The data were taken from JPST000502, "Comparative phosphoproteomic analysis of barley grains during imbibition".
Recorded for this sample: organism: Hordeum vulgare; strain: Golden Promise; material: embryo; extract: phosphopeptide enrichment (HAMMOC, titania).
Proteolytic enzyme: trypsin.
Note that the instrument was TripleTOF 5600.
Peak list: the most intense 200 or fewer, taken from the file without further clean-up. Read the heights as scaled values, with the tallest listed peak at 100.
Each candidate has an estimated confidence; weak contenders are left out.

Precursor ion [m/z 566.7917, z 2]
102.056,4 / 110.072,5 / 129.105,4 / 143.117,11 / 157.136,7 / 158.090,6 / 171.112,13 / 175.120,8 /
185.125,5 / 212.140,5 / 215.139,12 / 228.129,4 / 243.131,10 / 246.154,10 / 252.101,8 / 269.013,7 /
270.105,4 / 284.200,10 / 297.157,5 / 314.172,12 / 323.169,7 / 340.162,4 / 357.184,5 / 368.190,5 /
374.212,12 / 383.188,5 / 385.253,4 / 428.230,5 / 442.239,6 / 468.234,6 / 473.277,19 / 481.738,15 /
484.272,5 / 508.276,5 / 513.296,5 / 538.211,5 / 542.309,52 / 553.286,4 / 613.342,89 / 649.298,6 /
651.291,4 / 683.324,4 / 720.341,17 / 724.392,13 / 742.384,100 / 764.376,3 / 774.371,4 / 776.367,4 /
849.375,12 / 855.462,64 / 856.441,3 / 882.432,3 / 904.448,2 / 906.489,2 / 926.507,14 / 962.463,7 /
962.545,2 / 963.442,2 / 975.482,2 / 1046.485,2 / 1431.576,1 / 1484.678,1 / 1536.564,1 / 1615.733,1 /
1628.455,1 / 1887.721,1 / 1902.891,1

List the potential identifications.
1. VALESC[+57.0215]VQAR, probability 99%

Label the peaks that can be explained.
{"102.056": "E immonium", "143.117": "a2", "158.090": "y1-NH3", "171.112": "b2", "175.120": "y1", "246.154": "y2", "284.200": "b3", "357.184": "y3-NH3", "374.212": "y3", "473.277": "y4", "481.738": "y8++", "720.341": "y6", "849.375": "y7", "962.463": "y8"}

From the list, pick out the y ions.
y1, y2, y3, y4, y6, y7 and y8.